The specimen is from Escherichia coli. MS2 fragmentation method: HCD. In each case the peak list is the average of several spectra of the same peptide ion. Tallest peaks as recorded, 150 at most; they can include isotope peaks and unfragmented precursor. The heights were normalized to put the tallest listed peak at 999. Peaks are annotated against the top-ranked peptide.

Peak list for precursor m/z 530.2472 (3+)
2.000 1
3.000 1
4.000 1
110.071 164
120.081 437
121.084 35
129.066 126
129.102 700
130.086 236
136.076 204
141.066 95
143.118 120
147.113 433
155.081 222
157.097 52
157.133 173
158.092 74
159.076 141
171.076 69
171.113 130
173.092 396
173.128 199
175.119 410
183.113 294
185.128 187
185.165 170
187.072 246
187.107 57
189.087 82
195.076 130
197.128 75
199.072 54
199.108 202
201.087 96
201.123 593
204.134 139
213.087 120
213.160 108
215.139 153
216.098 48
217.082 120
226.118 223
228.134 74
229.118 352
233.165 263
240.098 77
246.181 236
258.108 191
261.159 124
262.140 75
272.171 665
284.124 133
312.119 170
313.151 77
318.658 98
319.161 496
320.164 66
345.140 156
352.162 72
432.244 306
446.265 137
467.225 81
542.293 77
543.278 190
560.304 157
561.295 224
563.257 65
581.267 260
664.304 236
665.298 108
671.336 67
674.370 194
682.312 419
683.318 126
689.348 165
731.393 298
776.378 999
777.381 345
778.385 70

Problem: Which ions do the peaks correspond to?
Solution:
129.102  y1-18
130.086  y1-17
147.113  y1
171.113  a2
199.108  b2
262.140  y2
313.151  b3
319.161  y3
320.164  y3 13C
345.140  int(SEQ)
432.244  y4
467.225  b5
542.293  y5-18
543.278  y5-17
560.304  y5
563.257  b6-18
581.267  b6
664.304  b7-18
665.298  b7-18 13C
671.336  y6-18
682.312  b7
683.318  b7 13C
689.348  y6
776.378  y7
777.381  y7 13C
778.385  y7 13C2

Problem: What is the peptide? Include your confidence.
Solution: TPNPGNTMSEQLGDK (confidence 99%)

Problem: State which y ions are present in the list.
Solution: y1, y2, y3, y4, y5, y6 and y7.